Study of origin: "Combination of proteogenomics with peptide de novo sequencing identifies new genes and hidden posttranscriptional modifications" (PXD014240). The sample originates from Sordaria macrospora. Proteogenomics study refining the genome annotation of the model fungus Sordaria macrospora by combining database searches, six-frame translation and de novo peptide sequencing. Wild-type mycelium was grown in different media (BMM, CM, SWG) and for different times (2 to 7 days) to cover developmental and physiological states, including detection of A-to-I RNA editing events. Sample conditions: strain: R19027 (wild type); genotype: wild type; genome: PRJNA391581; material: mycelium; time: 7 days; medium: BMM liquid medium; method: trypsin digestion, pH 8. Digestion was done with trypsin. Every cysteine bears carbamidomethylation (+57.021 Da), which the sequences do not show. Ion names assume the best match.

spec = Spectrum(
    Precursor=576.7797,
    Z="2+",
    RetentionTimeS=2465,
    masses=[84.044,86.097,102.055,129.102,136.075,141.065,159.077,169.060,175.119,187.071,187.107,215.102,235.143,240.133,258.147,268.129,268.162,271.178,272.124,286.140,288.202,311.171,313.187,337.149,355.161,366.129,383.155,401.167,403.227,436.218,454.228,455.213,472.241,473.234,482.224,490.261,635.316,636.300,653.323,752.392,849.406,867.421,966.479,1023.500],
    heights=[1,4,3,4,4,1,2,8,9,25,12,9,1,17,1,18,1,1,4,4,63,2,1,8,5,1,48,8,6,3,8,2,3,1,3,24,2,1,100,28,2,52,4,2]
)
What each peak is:
m/z 175.119: y1
m/z 288.202: y2
m/z 403.227: y3
m/z 490.261: y4
m/z 653.323: y5
m/z 752.392: y6
m/z 867.421: y7
m/z 966.479: y8
m/z 1023.500: y9
m/z 187.071: b2
m/z 286.140: b3
m/z 401.167: b4
m/z 271.178: y2-17
m/z 473.234: y4-17
m/z 635.316: y5-18
m/z 636.300: y5-17
m/z 849.406: y7-18
m/z 169.060: b2-18
m/z 268.129: b3-18
m/z 383.155: b4-18
m/z 482.224: b5-18
m/z 102.055: a1
m/z 159.077: a2
m/z 258.147: a3
m/z 187.107: int(VD-28)
m/z 215.102: int(VD)
m/z 272.124: int(GVD)
m/z 366.129: int(YSD)
m/z 84.044: imm E-18
m/z 86.097: imm L/I
m/z 136.075: imm Y
Best candidate: EGVDVYSDLR
How sure: 99%
Runners-up: nothing close
PTMs: none | Formula: C49H77N13O19 | Theoretical neutral mass: 1151.5459 Da | Error: -0.9 ppm | Backbone bonds with an ion: 9 of 9 | From protein: Uncharacterized protein (SMACR_08259, A0A8S8ZMH0) | Organism: Sordaria macrospora | Order not shown by the fragments: none